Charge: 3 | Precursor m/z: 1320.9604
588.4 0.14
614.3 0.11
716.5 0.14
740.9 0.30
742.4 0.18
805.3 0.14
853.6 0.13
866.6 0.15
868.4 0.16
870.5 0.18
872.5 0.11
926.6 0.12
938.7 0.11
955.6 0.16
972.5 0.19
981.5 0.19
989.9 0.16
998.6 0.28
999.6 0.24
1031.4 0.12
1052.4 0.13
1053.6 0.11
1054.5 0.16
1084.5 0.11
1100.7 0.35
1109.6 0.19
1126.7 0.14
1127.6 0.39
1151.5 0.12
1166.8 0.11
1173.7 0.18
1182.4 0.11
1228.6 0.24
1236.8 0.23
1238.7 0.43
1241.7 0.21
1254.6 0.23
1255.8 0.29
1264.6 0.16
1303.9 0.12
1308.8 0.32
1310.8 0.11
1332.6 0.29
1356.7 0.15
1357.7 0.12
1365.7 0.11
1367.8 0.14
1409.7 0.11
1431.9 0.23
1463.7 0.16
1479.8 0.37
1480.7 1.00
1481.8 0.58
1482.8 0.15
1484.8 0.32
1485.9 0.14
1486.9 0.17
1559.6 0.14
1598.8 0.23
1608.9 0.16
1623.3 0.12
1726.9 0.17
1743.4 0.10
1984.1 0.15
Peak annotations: 614.3 is y5, 742.4 is y6, 870.5 is y7, 998.6 is y8, 1126.7 is y9, 1254.6 is y10, 1480.7 is y12, 740.9 is y12++, 1608.9 is y13, 989.9 is y16++, 1182.4 is y19++, 1559.6 is y25++, 1623.3 is y26++, 588.4 is b5, 716.5 is b6, 972.5 is b8, 1100.7 is b9, 1228.6 is b10, 1356.7 is b11, 1484.8 is b12, 1598.8 is b13, 1726.9 is b14, 1365.7 is y11-H2O, 1463.7 is y12-NH3, 955.6 is b8-NH3, 1357.7 is b11 isotope, 1481.8 is y12 isotope, 1485.9 is b12 isotope
Candidates, best first:
- FQALQQQQQQQQNQQQQNQQPQ[Deamidated]QQQQQQQNPK (0.30)
- FQALQQQQQQQQNQQQQNQQPQQQQ[Deamidated]QQQQNPK (0.20)
- FQALQQQQQQQQNQQQQNQQPQQQ[Deamidated]QQQQQNPK (0.10)
- FQALQQQQQQQQNQQQQN[Deamidated]QQPQQQQQQQQNPK (0.10)
Measured neutral mass: 3959.859 Da

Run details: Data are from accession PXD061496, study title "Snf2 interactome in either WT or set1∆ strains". Sample: Saccharomyces cerevisiae. Sample conditions: material: Snf2-GFP affinity purification; extract: GFP nanobody pull-down, in-gel trypsin digest. Cleaved with trypsin. Acquired on Orbitrap Fusion. MS2 resolution: low (0.5 m/z tolerance).